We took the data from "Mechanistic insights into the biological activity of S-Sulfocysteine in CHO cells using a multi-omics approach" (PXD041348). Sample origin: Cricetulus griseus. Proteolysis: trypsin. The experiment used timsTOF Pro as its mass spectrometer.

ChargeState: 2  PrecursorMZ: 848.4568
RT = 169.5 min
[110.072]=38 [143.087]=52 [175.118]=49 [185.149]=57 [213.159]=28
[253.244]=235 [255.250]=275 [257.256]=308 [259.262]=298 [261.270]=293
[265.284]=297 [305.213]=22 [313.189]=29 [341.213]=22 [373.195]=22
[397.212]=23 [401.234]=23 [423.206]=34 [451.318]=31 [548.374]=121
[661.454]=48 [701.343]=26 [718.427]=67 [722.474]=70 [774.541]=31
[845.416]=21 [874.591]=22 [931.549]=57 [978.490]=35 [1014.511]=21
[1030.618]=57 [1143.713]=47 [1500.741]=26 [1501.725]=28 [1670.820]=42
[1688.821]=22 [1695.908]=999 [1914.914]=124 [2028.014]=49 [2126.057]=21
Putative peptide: [+304.2071]-LC[+57.0215]DAVDVLLSMR
Conf.: about even, 60%
Neutral mass: 1694.899 Da
Fragment assignments: {"y1": 175.118, "intact tag": 305.213, "y6": 718.427, "b6": 978.490, "prec": 1695.908}
Probably mixed in: [+304.2071]-VTIAQGGVLPNIQAVLLPK[+304.2071] (3+), giving y1 451.318, y2 548.374, y3 661.454, y4 774.541, b7 931.549, b8 1030.618, b9 1143.713